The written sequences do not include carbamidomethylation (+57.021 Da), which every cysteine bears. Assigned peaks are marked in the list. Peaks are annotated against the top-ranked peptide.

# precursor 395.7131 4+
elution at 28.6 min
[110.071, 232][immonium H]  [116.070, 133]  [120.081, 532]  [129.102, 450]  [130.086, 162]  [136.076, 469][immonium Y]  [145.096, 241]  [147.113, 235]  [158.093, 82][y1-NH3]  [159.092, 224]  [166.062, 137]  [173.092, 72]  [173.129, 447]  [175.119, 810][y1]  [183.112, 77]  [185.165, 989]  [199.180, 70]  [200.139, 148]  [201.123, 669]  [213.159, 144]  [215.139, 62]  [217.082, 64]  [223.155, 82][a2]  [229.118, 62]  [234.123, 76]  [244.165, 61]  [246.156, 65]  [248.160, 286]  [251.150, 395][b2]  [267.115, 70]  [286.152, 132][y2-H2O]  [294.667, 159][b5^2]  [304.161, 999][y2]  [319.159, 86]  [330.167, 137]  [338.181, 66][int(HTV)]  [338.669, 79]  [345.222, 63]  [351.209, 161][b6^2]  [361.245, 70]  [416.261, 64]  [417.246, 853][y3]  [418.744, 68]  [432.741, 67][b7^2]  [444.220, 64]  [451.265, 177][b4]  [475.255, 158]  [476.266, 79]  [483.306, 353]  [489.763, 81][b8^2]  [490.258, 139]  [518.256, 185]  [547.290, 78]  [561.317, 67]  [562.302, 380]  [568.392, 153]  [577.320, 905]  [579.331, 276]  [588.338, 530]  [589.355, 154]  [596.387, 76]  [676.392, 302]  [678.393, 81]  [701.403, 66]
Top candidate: LHTVHLYNNALER
Confidence in the match: very strong, 99%
Modifications: none; Theoretical neutral mass: 1578.8267 Da; Error: -2.1 ppm; Bonds covered: 9 of 12; Protein match: Podocan (PODN, Q7Z5L7); Residues: 361-373

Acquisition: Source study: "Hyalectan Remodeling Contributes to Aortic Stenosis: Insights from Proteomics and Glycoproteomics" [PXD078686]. The specimen is from Homo sapiens. Recorded for this sample: material: aortic valve leaflet; extract: 4 M guanidine hydrochloride extract (core matrisome), deglycosylated. Enzyme used for proteolysis: trypsin. Mass spectrometer Q Exactive HF, fragmentation HCD.